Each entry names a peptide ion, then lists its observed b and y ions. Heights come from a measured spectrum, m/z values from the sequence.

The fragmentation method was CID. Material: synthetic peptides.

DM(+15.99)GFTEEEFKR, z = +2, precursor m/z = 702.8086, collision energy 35
263.070: 6 "b(2)"; 303.214: 3 "y(2)"; 320.091: 7 "b(3)"; 450.282: 10 "y(3)"; 467.159: 2 "b(4)";
469.733: 3 "y(7)(2+)"; 543.267: 4 "y(8)(2+)"; 568.207: 1 "b(5)"; 571.777: 27 "y(9)(2+)"; 579.325: 9 "y(4)";
615.753: 2 "b(10)(2+)"; 645.295: 100 "y(10)(2+)"; 708.367: 8 "y(5)"; 826.292: 1 "b(7)"; 837.410: 15 "y(6)";
938.458: 40 "y(7)"; 955.335: 3 "b(8)"; 1085.526: 6 "y(8)"; 1102.403: 2 "b(9)"; 1142.548: 19 "y(9)"

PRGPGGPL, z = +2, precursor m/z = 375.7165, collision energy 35
132.102: 2 "y(1)"; 229.155: 46 "y(2)"; 254.161: 19 "b(2)"; 261.643: 12 "b(6)(2+)"; 286.176: 7 "y(3)";
310.169: 100 "b(7)(2+)"; 311.183: 26 "b(3)"; 343.198: 2 "y(4)"; 408.235: 2 "b(4)"; 440.250: 4 "y(5)";
465.257: 14 "b(5)"; 497.272: 26 "y(6)"; 522.278: 71 "b(6)"; 619.331: 2 "b(7)"; 653.373: 3 "y(7)"

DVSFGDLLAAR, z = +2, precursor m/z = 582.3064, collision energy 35
175.119: 3 "y(1)"; 215.103: 15 "b(2)"; 246.156: 14 "y(2)"; 302.135: 11 "b(3)"; 317.193: 39 "y(3)";
430.277: 22 "y(4)"; 431.743: 29 "y(8)(2+)"; 449.203: 5 "b(4)"; 475.259: 66 "y(9)(2+)"; 506.225: 6 "b(5)";
524.793: 3 "y(10)(2+)"; 543.361: 10 "y(5)"; 621.251: 5 "b(6)"; 658.388: 13 "y(6)"; 715.410: 82 "y(7)";
734.336: 15 "b(7)"; 847.420: 31 "b(8)"; 862.478: 36 "y(8)"; 918.457: 16 "b(9)"; 949.510: 100 "y(9)";
989.494: 8 "b(10)"